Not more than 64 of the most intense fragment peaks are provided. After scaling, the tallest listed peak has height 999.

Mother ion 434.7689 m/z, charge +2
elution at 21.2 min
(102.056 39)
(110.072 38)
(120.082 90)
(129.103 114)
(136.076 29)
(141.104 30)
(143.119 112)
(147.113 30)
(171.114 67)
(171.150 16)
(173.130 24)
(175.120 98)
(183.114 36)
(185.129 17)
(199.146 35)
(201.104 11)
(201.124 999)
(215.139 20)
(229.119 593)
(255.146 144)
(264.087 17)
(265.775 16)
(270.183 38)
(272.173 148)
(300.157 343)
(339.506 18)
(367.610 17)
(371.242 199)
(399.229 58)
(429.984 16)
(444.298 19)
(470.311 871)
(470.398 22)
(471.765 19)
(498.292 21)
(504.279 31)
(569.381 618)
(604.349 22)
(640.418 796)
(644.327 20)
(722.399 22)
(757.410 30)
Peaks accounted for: y1 +R = 175.120; y2 +P = 272.173; y3 +V = 371.242; y4 +V = 470.311; y5 +V = 569.381; y6 +A = 640.418; b2 +DL = 229.119; b3 +A = 300.157; b4 +V = 399.229; b5 +V = 498.292; y2-NH3 = 255.146; a2 = 201.124; int(AV-CO) = 143.119; int(AV) = 171.114; int(VV-CO) = 171.150; int(LA) = 185.129; int(VV) = 199.146; int(AVV) = 270.183
Likeliest peptide: DLAVVVPR
ID confidence: high
Mods: none; Formula: C39H69N11O11; Precursor mass error: +6.3 ppm; Bond coverage: 6 of 7; Protein: Phenylalanine--tRNA ligase beta subunit (pheT, A0A8S0WEA0); Order taken from the database: D1-L2

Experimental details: Species: Acididesulfobacillus acetoxydans. Experimental condition: strain: DSM 29876; material: cells; medium: anoxic basal medium with glycerol and yeast extract; time: mid-exponential phase; treatment: nitrate as electron acceptor (20 mM nitrate). Protease: trypsin. The instrument in this experiment was Orbitrap Exploris 480; ions were fragmented by HCD.